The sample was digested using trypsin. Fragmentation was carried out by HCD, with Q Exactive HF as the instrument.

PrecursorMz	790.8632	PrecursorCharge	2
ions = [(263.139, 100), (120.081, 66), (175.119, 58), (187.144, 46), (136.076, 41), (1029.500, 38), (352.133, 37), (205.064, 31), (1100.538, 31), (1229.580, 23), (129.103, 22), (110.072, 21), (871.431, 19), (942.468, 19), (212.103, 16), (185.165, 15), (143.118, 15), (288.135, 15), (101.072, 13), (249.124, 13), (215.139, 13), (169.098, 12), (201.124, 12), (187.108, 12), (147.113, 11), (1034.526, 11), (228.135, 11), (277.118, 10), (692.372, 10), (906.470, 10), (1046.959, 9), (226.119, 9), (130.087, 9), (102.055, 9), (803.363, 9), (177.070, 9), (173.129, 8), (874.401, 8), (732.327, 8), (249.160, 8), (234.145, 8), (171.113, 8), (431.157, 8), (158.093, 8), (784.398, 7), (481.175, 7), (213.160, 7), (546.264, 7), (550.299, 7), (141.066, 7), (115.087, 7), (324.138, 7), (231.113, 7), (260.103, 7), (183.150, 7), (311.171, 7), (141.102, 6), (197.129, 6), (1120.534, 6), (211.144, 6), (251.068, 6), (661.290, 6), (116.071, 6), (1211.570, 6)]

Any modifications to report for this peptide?
Yes, the peptide carries oxidation on M1.

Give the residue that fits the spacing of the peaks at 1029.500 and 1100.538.
The separation is 71.038, consistent with alanine (A) at residue mass 71.037.

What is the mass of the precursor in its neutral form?
Multiplying (m/z − 1.00728) by 2 gives a neutral mass of 1579.712 Da.

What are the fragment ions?
102.06 = E immonium; 120.08 = F immonium; 141.07 = b2-CH4SO; 158.09 = y1-NH3; 175.12 = y1; 177.07 = a2; 205.06 = b2; 288.14 = b3-CH4SO; 324.14 = a3; 352.13 = b3; 481.18 = b4; 550.30 = y4; 784.40 = y6; 871.43 = y7; 942.47 = y8; 1029.50 = y9; 1100.54 = y10; 1211.57 = y11-H2O; 1229.58 = y11

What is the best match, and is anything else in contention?
M[Oxidation]GFEASASSFFLDR 99%

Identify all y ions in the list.
y1, y4, y6, y7, y8, y9, y10 and y11.

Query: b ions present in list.
b2, b3 and b4.